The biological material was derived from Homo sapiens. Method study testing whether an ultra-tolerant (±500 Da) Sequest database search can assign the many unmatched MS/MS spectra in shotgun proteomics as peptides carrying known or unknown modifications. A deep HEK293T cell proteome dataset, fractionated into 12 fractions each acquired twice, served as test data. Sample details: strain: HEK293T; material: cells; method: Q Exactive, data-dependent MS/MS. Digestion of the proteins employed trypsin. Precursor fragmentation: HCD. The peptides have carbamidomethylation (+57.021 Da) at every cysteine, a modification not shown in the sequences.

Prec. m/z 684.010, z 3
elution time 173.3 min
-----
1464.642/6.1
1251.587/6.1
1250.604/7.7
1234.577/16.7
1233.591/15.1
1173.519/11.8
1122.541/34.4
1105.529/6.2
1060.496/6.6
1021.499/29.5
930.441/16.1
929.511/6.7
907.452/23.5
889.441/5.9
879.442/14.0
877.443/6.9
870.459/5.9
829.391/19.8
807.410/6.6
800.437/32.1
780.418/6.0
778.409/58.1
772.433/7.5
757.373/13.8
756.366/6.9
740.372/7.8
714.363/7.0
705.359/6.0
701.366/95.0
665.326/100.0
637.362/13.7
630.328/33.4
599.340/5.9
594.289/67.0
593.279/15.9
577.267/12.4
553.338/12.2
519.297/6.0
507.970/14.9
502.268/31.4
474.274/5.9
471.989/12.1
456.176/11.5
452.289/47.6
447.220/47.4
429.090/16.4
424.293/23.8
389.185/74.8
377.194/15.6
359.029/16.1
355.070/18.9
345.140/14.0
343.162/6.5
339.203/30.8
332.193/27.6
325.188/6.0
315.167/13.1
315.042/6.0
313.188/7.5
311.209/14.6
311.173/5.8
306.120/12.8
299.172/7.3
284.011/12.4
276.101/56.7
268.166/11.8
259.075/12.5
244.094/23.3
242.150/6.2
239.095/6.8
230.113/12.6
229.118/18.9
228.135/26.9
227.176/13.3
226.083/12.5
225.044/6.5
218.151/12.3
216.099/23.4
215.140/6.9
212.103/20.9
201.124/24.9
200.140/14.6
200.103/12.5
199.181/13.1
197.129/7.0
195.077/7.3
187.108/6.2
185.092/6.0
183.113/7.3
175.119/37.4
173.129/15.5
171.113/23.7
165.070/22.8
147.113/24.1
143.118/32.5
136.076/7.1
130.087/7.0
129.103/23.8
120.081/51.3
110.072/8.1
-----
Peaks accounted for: imm. F 120.081; y1-H2O+ 129.103; y1-NH3+ 130.087; AV-CO internal 143.118; y1+ 147.113; AV internal 171.113; IL-CO internal 199.181; QA internal 200.103; y2-H2O+ 200.140; y2-NH3+ 201.124; b2-CH4SO+ 212.103; TN internal 216.099; y2+ 218.151; NE-H2O internal 226.083; IL internal 227.176; VQ internal 228.135; QT internal 230.113; QI internal 242.150; NE internal 244.094; b2-NH3+ 259.075; b2+ 276.101; QAV internal 299.172; LQA internal 313.188; y3-NH3+ 315.167; b3-CH4SO+ 325.188; y3+ 332.193; TNE internal 345.140; b3+ 389.185; y4+ 447.220; a4+ 474.274; b4+ 502.268; y5-NH3+ 577.267; y5+ 594.289; b5+ 630.328; y6+ 665.326; b6+ 701.366; y7+ 778.409; b7+ 800.437; y8-H2O+ 889.441; y8+ 907.452; y9+ 1021.499; y10+ 1122.541; y11+ 1250.604
Best match: M[Oxidation]QILQAVQTNELAFDNAK
Confidence in the match: 90%
Runners-up: none in contention
Elemental formula: C88H144N24O30S
Calculated monoisotopic mass: 2049.0201 Da
Protein: Serine/threonine-protein kinase N2 (PKN2, Q16513)
Protein positions: 192-209
Protein's organism: Homo sapiens
Precursor neutral mass: 2049.008 Da
Order not fixed by the main ion series: M1-Q2